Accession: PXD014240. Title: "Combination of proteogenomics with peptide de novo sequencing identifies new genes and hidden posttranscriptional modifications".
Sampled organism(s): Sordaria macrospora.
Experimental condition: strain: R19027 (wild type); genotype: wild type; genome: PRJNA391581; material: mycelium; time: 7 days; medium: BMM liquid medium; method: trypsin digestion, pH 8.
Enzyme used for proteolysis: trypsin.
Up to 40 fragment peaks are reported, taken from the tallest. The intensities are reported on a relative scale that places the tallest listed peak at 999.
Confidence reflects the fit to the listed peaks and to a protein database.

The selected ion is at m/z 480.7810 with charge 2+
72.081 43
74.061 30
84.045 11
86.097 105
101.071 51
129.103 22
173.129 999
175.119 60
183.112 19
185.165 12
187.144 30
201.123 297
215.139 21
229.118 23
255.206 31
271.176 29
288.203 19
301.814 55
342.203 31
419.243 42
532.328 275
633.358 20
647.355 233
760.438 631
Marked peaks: 175.119 = y1 +R; 288.203 = y2 +L; 419.243 = y3 +M; 532.328 = y4 +L; 647.355 = y5 +D; 760.438 = y6 +L; 201.123 = b2 +TV; 271.176 = y2-NH3; 183.112 = b2-H2O; 74.061 = a1; 173.129 = a2; 229.118 = int. LD; 342.203 = int. LDL; 72.081 = Imm-V; 86.097 = Imm-L/I
Suggested sequence: TVLDLMLR
Estimated probability: 99%
PTMs: none
Elemental formula: C42H77N11O12S
Calculated monoisotopic mass: 959.5474 Da
Error: +0.1 ppm
Share of listed intensity explained: 92%
Bond coverage: 6 of 7
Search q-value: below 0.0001
Protein: ATP citrate synthase (acl2, A0A8S8ZNP2)
Residues whose order the peaks leave open: T1-V2